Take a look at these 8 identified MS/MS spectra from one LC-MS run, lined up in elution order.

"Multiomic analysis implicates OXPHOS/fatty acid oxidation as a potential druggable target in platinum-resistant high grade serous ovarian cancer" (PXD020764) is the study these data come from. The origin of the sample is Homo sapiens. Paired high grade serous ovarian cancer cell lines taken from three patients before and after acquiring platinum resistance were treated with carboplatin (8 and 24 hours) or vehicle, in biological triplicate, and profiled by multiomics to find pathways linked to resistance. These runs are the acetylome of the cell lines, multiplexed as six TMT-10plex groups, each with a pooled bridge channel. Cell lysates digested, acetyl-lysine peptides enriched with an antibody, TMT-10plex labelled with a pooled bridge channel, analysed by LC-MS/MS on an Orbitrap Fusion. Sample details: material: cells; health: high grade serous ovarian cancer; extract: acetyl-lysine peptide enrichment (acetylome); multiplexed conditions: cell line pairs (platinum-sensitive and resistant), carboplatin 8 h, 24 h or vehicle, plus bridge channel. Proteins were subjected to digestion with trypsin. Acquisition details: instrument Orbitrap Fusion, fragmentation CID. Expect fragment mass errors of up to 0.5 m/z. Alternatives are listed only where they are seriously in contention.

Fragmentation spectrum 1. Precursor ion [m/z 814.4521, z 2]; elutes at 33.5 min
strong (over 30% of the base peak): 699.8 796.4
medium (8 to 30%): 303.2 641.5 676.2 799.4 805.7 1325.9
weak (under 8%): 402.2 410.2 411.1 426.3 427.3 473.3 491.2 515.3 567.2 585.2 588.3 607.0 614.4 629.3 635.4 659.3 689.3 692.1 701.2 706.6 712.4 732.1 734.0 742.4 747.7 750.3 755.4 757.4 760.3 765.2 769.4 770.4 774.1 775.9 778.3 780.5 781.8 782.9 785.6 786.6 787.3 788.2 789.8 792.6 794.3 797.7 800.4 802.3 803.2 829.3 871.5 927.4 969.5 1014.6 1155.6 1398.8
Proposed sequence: [+229.1629]-GK[+42.0106]TAQGLSPVDQR, probability 90%
Observed mass: 1626.890 Da
Matched peaks:
y2: 303.2
y5: 614.4
b4: 629.3
y6: 701.2
b5: 757.4
b6-H2O: 796.4
parent-H2O^2: 805.7
y8: 871.5
b7: 927.4
b8: 1014.6
b11: 1325.9

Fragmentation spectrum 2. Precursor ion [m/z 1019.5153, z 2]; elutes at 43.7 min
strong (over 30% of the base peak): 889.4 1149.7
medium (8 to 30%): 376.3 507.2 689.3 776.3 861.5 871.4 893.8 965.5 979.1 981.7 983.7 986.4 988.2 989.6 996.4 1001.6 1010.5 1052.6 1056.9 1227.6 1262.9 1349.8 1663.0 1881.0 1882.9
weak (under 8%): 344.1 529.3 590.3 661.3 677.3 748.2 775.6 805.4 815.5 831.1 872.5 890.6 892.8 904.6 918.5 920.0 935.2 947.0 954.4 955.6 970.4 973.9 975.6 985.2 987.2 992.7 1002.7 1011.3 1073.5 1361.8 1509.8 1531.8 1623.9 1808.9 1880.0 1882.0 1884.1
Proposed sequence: [+229.1629]-NANC[+57.0215]SLPSC[+57.0215]QK[+42.0106]MK[+229.1629], probability 99%
Observed mass: 2037.016 Da
Matched peaks:
b1: 344.1
y1: 376.3
y2: 507.2
b3: 529.3
a4: 661.3
y3: 677.3
b4: 689.3
b5: 776.3
y4: 805.4
a6: 861.5
b6-H2O: 871.4
b6: 889.4
b6 isotope: 890.6
y5: 965.5
b7: 986.4
parent-H2O^2: 1010.5
y6: 1052.6
b8: 1073.5
y7: 1149.7
y8: 1262.9
y9: 1349.8
y10: 1509.8
b11: 1531.8
y11: 1623.9

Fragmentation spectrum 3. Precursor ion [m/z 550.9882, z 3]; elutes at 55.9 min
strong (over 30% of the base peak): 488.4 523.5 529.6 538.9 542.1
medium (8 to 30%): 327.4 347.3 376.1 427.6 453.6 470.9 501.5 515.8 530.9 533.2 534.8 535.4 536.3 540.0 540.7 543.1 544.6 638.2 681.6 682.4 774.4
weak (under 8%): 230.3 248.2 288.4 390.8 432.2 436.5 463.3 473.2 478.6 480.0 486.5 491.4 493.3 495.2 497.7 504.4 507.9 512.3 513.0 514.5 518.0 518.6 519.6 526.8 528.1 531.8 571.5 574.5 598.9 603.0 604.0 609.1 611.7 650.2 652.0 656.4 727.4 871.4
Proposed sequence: [+229.1629]-VDVIAGSSK[+42.0106]M[+15.9949]K[+229.1629], probability 90%
Observed mass: 1649.943 Da
Matched peaks:
y3^2: 347.3
y1: 376.1
y6-H2O^2: 453.6
b8-H2O^2: 470.9
y2: 523.5
b10^2 or b4-H2O: 638.2
b4: 656.4
b5: 727.4
b7: 871.4

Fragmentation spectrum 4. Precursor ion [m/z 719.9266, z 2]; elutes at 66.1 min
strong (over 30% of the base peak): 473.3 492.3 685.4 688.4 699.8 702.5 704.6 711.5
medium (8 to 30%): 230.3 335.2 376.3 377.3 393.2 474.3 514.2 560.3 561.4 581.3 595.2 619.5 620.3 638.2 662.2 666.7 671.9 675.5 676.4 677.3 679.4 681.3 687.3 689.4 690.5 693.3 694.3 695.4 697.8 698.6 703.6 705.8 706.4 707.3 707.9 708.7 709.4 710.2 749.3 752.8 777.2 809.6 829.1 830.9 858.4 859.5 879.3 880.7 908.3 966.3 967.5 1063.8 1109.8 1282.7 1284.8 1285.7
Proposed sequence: [+229.1629]-FGFGAK[+42.0106]SPK[+229.1629], probability 99%
Observed mass: 1437.839 Da
Matched peaks:
y1: 376.3
y2: 473.3
y3: 560.3
b3: 581.3
b4-H2O: 620.3
b4: 638.2
b5: 709.4
y6: 858.4
b6: 879.3
b8: 1063.8

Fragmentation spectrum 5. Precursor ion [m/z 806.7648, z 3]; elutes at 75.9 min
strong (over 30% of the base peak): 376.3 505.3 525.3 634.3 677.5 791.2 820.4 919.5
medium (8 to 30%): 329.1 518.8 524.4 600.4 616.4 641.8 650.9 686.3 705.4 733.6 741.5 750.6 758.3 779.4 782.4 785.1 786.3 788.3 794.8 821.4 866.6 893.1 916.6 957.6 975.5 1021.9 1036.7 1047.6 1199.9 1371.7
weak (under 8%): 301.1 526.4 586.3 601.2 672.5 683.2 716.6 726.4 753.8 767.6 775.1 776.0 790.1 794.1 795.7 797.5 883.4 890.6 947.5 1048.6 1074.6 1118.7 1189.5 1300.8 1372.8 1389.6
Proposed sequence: [+229.1629]-VPVPEDK[+42.0106]YTAQVDAEEK[+229.1629], probability 99%
Observed mass: 2417.273 Da
Matched peaks:
b1: 329.1
y1: 376.3
y2: 505.3
b7^2: 518.8
y7^2: 524.4
b3: 525.3
b3 isotope: 526.4
b8^2: 600.4
y3-H2O: 616.4
y3: 634.3
b9^2: 650.9
b10-H2O^2: 677.5
b10^2: 686.3
y4: 705.4
b11-H2O^2: 741.5
b11^2: 750.6
b12-H2O^2: 791.2
y5: 820.4
y5 isotope: 821.4
b6: 866.6
b14^2: 893.1
y6: 919.5
y14^2: 947.5
b15^2: 957.6
b16^2: 1021.9
b7 or y16-H2O^2: 1036.7
y7: 1047.6
y7 isotope: 1048.6
y8: 1118.7
b9: 1300.8
b10: 1371.7
b10 isotope: 1372.8

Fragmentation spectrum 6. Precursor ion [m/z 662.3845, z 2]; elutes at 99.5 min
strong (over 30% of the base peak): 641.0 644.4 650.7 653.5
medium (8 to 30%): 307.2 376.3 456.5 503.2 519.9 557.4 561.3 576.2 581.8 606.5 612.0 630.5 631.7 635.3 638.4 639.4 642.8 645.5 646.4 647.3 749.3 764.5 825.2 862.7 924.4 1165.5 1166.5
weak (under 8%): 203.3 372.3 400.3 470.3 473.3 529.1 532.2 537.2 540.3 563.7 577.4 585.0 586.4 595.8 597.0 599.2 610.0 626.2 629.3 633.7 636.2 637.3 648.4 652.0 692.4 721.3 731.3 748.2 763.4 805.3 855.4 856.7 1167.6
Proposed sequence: [+229.1629]-GIVSYLWTR, probability 90%
Observed mass: 1322.754 Da
Matched peaks:
a2: 372.3
b2: 400.3
b4: 586.4
parent-H2O^2: 653.5
b5-H2O: 731.3
b5: 749.3
y6: 825.2
b6: 862.7
y7: 924.4

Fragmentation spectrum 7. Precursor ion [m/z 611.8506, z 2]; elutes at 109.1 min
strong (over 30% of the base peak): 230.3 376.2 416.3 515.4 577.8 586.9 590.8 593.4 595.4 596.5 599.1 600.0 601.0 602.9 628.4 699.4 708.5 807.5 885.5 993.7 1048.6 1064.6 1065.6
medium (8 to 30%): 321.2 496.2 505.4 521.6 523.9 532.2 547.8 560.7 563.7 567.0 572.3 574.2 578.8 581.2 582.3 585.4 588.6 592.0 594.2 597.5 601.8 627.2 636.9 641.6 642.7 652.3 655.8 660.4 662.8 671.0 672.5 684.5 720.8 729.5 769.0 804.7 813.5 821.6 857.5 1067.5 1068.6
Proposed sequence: [+229.1629]-WVLAWYR, probability 99%
Observed mass: 1221.687 Da
Matched peaks:
y2-NH3: 321.2
b1: 416.3
b2: 515.4
y4: 595.4
parent-H2O^2: 602.9
b3: 628.4
b4: 699.4
y5: 708.5
y6: 807.5
b5: 885.5
b6: 1048.6

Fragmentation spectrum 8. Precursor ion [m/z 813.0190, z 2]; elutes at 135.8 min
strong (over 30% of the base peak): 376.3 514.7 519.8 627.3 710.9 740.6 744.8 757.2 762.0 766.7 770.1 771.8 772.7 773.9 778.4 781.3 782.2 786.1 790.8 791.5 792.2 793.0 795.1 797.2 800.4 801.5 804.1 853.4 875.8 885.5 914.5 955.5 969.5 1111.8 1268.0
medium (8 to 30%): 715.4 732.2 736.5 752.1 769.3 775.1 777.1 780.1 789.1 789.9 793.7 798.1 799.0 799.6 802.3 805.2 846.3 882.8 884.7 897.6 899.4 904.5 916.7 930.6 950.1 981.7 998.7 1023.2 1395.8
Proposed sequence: [+229.1629]-QGVLLLNAVLTVR, probability 90%
Observed mass: 1624.023 Da
Matched peaks:
b4: 627.3
b5: 740.6
parent-H2O^2: 804.1
b6: 853.4
y8: 885.5
y9-NH3: 981.7
y9: 998.7
y10: 1111.8
y12: 1268.0